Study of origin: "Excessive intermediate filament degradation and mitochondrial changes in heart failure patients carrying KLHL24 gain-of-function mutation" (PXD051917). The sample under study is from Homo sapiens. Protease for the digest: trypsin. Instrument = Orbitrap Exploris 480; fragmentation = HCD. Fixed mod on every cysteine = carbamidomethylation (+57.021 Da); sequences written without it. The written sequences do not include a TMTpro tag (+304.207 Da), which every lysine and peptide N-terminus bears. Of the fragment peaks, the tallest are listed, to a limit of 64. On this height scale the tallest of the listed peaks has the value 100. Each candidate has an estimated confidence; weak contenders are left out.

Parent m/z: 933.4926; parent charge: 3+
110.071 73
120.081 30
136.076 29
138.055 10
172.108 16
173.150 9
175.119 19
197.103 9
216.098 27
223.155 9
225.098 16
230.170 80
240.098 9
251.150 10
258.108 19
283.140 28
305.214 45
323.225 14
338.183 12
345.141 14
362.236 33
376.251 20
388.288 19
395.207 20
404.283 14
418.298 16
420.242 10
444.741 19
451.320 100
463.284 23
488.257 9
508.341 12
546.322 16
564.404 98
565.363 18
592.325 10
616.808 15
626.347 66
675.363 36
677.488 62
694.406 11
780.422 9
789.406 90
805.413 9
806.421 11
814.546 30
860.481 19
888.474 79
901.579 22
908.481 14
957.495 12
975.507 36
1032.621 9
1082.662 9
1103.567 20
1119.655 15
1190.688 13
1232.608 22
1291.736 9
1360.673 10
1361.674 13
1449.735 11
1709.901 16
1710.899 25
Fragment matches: y_1 at 451.320, y_2 at 564.404, y_3 at 677.488, y_4 at 814.546, y_5 at 901.579, y_6 at 1032.621, y_7 at 1119.655, y_8 at 1190.688, y_9 at 1291.736, b_1 at 362.236, b_3 at 546.322, b_4 at 675.363, b_5 at 789.406, b_6 at 888.474, b_7 at 975.507, b_8 at 1103.567, b_9 at 1232.608, b_10 at 1360.673, b_7-H2O at 957.495, a_6 at 860.481, internal SH-CO at 197.103, internal SQ at 216.098, internal HL-CO at 223.155, internal SH at 225.098, internal QE-H2O at 240.098, internal HL at 251.150, internal QE at 258.108, internal SHL at 338.183, internal SQE at 345.141, immonium H at 110.071, immonium F at 120.081, tag ion at 305.214, b_10+i at 1361.674
ID: GPSENVSQEQFTASMSHLLK - 99%
Formula: C109[13C]14H198N28[15N]4O39S | Monoisotopic mass: 2797.4566 Da | Intensity explained: 63% | Source protein: MTOR-associated protein MEAK7 (MEAK7, Q6P9B6) | Location: 81-100 | Precursor neutral mass: 2797.456 Da | Order not fixed by the main ion series: P2-S3